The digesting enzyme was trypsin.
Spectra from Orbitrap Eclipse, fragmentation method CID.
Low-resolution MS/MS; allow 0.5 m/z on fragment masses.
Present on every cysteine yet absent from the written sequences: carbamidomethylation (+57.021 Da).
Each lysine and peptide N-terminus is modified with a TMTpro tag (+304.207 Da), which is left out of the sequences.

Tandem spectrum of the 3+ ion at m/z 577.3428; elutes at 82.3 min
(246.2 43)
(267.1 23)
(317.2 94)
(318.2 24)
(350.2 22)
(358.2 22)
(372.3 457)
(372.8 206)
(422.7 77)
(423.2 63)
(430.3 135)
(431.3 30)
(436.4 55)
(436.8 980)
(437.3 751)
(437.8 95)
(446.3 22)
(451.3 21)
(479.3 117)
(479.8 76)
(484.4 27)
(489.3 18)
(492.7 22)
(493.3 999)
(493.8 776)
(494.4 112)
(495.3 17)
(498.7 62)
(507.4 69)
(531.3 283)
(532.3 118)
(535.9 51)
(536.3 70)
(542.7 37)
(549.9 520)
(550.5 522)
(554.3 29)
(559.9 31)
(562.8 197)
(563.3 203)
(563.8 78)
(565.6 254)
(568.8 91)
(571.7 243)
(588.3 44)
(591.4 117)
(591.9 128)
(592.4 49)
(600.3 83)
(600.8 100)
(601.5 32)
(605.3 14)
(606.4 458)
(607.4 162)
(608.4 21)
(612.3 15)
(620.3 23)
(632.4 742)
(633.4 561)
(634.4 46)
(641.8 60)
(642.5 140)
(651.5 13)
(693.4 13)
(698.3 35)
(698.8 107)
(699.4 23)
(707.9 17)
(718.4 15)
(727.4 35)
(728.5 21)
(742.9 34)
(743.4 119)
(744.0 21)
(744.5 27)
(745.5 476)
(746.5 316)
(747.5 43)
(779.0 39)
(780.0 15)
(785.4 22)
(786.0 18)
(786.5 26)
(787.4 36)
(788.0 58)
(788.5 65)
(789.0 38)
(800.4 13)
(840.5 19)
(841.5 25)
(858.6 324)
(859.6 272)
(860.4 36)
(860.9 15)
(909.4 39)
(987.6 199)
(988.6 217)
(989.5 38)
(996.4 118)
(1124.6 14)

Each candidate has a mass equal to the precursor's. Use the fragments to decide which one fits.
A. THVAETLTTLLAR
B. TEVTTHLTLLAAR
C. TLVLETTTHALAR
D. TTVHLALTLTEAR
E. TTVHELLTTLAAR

E, sequence TTVHELLTTLAAR. Matched fragment ions of the b and y series: 4 for A, 7 for B, 5 for C, 13 for D and 23 for E.

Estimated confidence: very high
Peak identities: 246.2 -> y2 | 317.2 -> y3 | 372.3 -> b4++ | 430.3 -> y4 | 431.3 -> y4 M+1 | 436.8 -> b5++ | 479.3 -> a2 | 493.3 -> b6++ | 507.4 -> b2 | 531.3 -> y5 | 532.3 -> y5 M+1 | 549.9 -> b7++ | 562.8 -> y10++ | 571.7 -> parent-H2O+++ | 591.4 -> b8-H2O++ | 600.8 -> b8++ | 606.4 -> b3 | 607.4 -> b3 M+1 | 632.4 -> y6 | 727.4 -> y7-H2O | 742.9 -> b11++ | 743.4 -> b4 | 745.5 -> y7 | 858.6 -> y8 | 987.6 -> y9